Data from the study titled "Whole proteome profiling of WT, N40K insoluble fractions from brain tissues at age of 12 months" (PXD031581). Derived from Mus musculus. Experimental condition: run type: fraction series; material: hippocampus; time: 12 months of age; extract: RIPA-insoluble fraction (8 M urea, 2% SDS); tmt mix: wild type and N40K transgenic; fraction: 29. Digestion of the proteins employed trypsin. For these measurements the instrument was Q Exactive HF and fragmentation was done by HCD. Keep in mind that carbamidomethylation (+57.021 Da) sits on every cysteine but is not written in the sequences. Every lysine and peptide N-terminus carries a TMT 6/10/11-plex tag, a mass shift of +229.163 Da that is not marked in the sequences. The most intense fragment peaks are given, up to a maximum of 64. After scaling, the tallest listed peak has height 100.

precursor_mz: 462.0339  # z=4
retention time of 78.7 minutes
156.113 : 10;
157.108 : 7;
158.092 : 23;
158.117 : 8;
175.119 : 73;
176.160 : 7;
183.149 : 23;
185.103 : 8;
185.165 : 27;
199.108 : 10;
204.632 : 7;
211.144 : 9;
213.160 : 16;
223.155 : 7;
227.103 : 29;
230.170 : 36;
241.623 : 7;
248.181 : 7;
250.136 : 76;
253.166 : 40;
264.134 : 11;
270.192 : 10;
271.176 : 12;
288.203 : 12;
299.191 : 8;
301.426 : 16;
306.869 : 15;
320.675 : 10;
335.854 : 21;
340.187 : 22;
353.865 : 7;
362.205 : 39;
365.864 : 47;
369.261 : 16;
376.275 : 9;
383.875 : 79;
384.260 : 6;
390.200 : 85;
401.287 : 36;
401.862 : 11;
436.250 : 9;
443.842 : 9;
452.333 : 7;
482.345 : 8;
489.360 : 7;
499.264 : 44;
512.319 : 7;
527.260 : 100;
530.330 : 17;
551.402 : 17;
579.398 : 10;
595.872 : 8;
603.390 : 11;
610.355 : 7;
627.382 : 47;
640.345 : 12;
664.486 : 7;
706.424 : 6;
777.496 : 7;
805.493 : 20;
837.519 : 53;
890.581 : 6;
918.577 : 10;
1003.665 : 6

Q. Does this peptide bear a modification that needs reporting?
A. No modification to report.

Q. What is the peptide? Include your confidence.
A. CHLVLRPIPELLR (99%)

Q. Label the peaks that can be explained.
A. 527.260 b2, 390.200 b1, 175.119 y1, 837.519 y7, 627.382 y5, 499.264 a2, 362.205 a1, 230.170 intact tag, 401.287 y3, 227.103 int. PE, 185.165 int. LV-CO, 158.092 y1-NH3, 183.149 int. PI-CO, 340.187 int. IPE, 530.330 y4, 213.160 int. LV, 369.261 int. VLR, 271.176 y2-NH3, 288.203 y2, 640.345 b3, 603.390 y10^2, 264.134 b2^2, 199.108 int. PE-CO, 320.675 b3^2, 270.192 y2-H2O, 211.144 int. PI, 482.345 int. LVLR, 157.108 y1-H2O, 610.355 y5-NH3, 512.319 y4-H2O, 384.260 y3-NH3